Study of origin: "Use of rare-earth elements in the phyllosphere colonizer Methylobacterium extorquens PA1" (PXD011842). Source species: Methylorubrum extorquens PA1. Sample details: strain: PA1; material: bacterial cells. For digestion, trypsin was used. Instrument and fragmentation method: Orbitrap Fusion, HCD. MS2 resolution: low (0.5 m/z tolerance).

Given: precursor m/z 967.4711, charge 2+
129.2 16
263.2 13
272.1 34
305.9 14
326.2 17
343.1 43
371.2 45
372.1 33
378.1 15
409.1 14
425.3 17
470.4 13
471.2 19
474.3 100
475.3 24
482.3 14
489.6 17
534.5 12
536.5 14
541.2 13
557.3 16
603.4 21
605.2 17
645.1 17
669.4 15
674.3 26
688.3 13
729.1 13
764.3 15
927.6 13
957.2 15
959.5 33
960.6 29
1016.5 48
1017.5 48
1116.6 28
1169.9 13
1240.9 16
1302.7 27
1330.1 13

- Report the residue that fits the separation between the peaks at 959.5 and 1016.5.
  Taking the difference yields 57.0, in agreement with glycine (G), residue mass 57.0.

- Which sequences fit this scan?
  1) GVDVVYDAVGGDLAEPAMR, very high

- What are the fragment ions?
  y4 474.3
y5 603.4
y6 674.3
y9 959.5
y10 1016.5
b3 272.1
b4 371.2
b5 470.4
y9-18^2+ 471.2
a2 129.2
y4 M+1 475.3

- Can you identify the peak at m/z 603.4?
  You are looking at y5 at m/z 603.4, which corresponds to the last 5 residues (EPAMR), charge 1+.

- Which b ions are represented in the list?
  b3, b4 and b5.